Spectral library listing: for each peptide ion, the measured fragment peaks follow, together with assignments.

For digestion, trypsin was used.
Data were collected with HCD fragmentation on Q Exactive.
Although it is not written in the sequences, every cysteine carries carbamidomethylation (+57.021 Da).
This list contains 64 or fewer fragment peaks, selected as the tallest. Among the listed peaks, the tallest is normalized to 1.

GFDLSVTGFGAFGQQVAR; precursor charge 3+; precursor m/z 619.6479
129.066  0.06 int GA
129.102  0.13
130.065  0.06
136.076  0.28
147.113  0.10
158.092  0.06 y1-17
159.076  0.06 int TG
159.091  0.07
159.113  0.12 int SV-28
173.128  0.06 int LS-28
175.119  0.31 y1
177.102  0.80 a2
183.113  0.09 int LS-18
186.087  0.06 int GQ
187.107  0.08 int SV
191.118  0.05
197.128  0.06
200.139  0.06
201.123  0.24 int LS
205.097  0.50 b2
209.092  0.13
215.139  0.11
229.118  0.09 int DL
231.112  0.08
240.097  0.05
243.134  0.09
244.165  0.08
246.156  0.25 y2
248.139  0.06
260.106  0.05
261.160  0.05
262.118  0.09 int GFG
263.102  0.08 int FD
276.134  0.06 int FGA
298.139  0.10 int DLS-18
305.160  0.05
314.145  0.06 int GQQ
316.150  0.06 int DLS
320.124  0.49 b3
321.130  0.91
327.166  0.06
333.155  0.10 int FGQ
345.224  0.18 y3
359.240  0.07
395.204  0.07
403.218  0.08 y7^2
405.212  0.05 int VTGF
406.143  0.05
456.256  0.05 y4-17
471.186  0.08
473.283  0.27 y4
601.341  0.16 y5
605.307  0.11
607.355  0.05
641.336  0.10 y6-17
658.362  1.00 y6
704.377  0.10
735.413  0.06
805.430  0.57 y7
876.469  0.15 y8
933.489  0.46 y9
1080.556  0.09 y10
1137.580  0.14 y11
1238.625  0.12 y12
Posterior probability: 99%

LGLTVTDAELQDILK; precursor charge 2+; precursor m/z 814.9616
120.081  0.43
129.102  0.17 y1-18
130.086  0.10 y1-17
136.076  0.21
143.118  0.12 a2
147.113  0.18 y1
157.133  0.08
171.113  0.28 b2
171.149  0.14
173.128  0.32
175.119  0.16
183.113  0.08
185.165  0.09
187.144  0.12
197.128  0.17
201.123  0.28
215.139  0.24
225.159  0.08
229.118  0.14
235.107  0.15
239.175  0.09
242.150  0.09
244.092  0.10
254.150  0.49 int GLT-18
260.197  0.18 y2
263.103  0.09
272.160  0.29 int GLT
284.197  0.23 b3
288.119  0.09 int TDA
296.197  0.11
300.155  0.08
303.177  0.67
316.113  0.09 int DAE
325.223  0.10
338.244  0.08
353.218  0.42
357.177  0.24 int LQD
367.234  0.50 b4-18
371.229  0.15 int GLTV
373.281  0.12 y3
385.244  0.22 b4
417.161  0.10 int TDAE
421.281  0.09
438.307  0.13
456.318  0.09
466.303  0.16 b5-18
488.308  0.23 y4
489.241  0.13
530.246  0.11
616.367  0.19 y5
672.280  0.08
709.326  0.27
729.450  0.25 y6
773.330  0.16
829.392  0.08
858.491  0.13 y7
881.372  0.20
886.413  0.08
929.530  0.31 y8
996.405  0.10
1044.557  0.41 y9
1145.605  1.00 y10
1244.675  0.28 y11
1345.723  0.19 y12
Posterior probability: 99%

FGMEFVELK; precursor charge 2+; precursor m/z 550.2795
84.045  0.05 immonium E-18
84.081  0.11 immonium K-17
86.097  0.47 immonium L/I
87.056  0.02
88.040  0.02
101.071  0.02
102.055  0.05 immonium E
103.055  0.02
104.053  0.25 immonium M
110.071  0.05
113.071  0.04
120.081  1.00 immonium F
129.102  0.13 y1-18
130.065  0.03
130.086  0.08 y1-17
132.081  0.02
136.076  0.11
143.118  0.14
147.113  0.15 y1
157.134  0.02
159.076  0.02
159.092  0.04
161.074  0.02 int GM-28
166.086  0.02
171.112  0.09
175.119  0.04
177.102  0.08 a2
187.144  0.03
189.069  0.02 int GM
197.128  0.02
199.180  0.02
200.103  0.02
200.139  0.03
201.123  0.03 int VE-28
205.097  0.12 b2
215.139  0.06 int EL-28
216.123  0.02
219.149  0.02 int FV-28
229.118  0.03 int VE
233.095  0.02 int ME-28
243.133  0.02 int EL
247.144  0.02 int FV
248.160  0.02
249.123  0.02 int EF-28
254.149  0.05
260.196  0.09 y2
261.090  0.04 int ME
272.160  0.03
277.118  0.03 int EF
300.155  0.03
318.111  0.03 int GME
345.213  0.07
357.249  0.02
358.177  0.02 int EFV-18
371.228  0.06 y3-18
376.186  0.04 int EFV
389.239  0.04 y3
408.158  0.02 int MEF
465.181  0.02 b4
488.307  0.03 y4
573.324  0.02
635.375  0.05 y5
764.418  0.05 y6
952.479  0.04 y8
Posterior probability: 99%